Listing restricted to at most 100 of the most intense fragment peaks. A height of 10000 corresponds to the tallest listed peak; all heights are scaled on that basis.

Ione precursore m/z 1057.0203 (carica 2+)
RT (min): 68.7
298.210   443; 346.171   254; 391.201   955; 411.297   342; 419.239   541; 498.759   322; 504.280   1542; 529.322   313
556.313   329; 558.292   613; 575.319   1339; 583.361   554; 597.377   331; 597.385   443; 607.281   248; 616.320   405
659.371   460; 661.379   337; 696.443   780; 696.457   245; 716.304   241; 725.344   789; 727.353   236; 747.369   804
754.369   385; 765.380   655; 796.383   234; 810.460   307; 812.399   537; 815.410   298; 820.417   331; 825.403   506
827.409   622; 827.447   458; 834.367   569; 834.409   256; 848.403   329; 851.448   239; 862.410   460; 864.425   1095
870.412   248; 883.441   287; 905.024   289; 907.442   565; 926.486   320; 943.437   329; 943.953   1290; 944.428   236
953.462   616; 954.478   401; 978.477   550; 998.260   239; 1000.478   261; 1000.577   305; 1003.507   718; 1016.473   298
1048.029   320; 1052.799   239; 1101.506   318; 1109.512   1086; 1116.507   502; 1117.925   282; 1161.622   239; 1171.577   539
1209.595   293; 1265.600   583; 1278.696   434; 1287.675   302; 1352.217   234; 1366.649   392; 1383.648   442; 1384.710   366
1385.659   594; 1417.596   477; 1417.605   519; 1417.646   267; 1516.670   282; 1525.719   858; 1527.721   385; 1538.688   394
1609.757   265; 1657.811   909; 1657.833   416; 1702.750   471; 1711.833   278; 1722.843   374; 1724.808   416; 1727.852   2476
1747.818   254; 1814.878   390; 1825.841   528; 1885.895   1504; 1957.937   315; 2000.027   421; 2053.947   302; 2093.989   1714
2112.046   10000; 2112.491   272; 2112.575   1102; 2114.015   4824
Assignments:
mz,ion
391.20,b3
419.24,y3
504.28,b4
558.29,b5-NH3
575.32,b5
661.38,y5
747.37,b7
820.42,a8
848.40,b8
907.44,y7
943.44,y17^2+
978.48,y8
1109.51,y9
1265.60,y11
1366.65,y12
1538.69,y14
1609.76,y15
1722.84,y16
1885.90,y17
Sequence: NIYLAGDTGVMADMELFPR
Reliability: 0.99
Modified residues: none | Theoretical neutral mass: 2112.0020 Da | Error: +11.4 ppm | Explained intensity: 20% | Bond coverage: 11 of 18 | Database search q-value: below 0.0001 | Observed mass: 2112.026 Da | Stretches of unproven order: N1-I2, G6-D7, G9-V10, D13-M14, E15-L16, F17-R19
Apparently also in the isolation window: ILALWVDDAYQAFEETTK, charge 2, m/z 1057.03; its peaks: b4 411.30, b5 597.38, b6 696.44, y7 825.40, y8 953.46, y12 1417.61, y14 1702.75

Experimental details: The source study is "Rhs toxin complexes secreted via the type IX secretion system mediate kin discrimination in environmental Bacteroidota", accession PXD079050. Sample from Chryseobacterium nematophagum. Recorded for this sample: material: culture supernatant (secreted proteins); time: overnight culture; extract: TCA precipitation. The protease here was trypsin. Acquisition instrument: timsTOF HT.